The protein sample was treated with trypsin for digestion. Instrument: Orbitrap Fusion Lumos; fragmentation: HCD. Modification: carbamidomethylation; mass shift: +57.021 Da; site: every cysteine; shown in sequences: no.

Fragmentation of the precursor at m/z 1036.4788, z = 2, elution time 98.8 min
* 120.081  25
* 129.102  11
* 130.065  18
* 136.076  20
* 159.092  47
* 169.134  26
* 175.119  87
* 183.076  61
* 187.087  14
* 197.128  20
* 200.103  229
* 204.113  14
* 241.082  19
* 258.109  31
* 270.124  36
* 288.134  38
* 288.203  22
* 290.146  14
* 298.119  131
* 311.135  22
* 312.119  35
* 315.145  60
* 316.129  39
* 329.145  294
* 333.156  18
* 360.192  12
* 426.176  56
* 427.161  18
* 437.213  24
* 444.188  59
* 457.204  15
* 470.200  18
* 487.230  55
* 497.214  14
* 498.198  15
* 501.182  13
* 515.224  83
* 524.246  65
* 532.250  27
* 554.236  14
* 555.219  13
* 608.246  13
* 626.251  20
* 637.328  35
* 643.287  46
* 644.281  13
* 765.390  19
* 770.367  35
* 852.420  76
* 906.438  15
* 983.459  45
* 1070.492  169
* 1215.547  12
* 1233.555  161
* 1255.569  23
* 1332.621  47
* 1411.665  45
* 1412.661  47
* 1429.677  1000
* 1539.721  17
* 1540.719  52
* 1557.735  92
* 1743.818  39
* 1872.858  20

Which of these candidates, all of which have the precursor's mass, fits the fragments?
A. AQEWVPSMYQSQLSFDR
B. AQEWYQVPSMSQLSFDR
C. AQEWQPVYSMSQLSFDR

C, which is AQEWQPVYSMSQLSFDR. Match counts for b and y ions: 13 for A, 15 for B and 19 for C.

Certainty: very high
Fragment annotation:
y1	175.119
y2	290.146
y3	437.213
y4	524.246
y5	637.328
y6	765.390
y7	852.420
y8	983.459
y9	1070.492
y10	1233.555
y11	1332.621
y12	1429.677
y13	1557.735
y14	1743.818
y15	1872.858
b2	200.103
b3	329.145
b4	515.224
b5	643.287
y10-18	1215.547
y12-18	1411.665
y12-17	1412.661
y13-18	1539.721
y13-17	1540.719
y13-18(2+)	770.367
b2-17	183.076
b3-18	311.135
b3-17	312.119
b4-18	497.214
b4-17	498.198
b5-17	626.251
a4	487.230
PV-28 internal	169.134
PV internal	197.128
QE internal	258.109
EW-28 internal	288.134
EW-18 internal	298.119
WQ internal	315.145
EW internal	316.129
PVY internal	360.192
QEW-18 internal	426.176
QEW internal	444.188
imm(F)	120.081
imm(Y)	136.076
imm(W)	159.092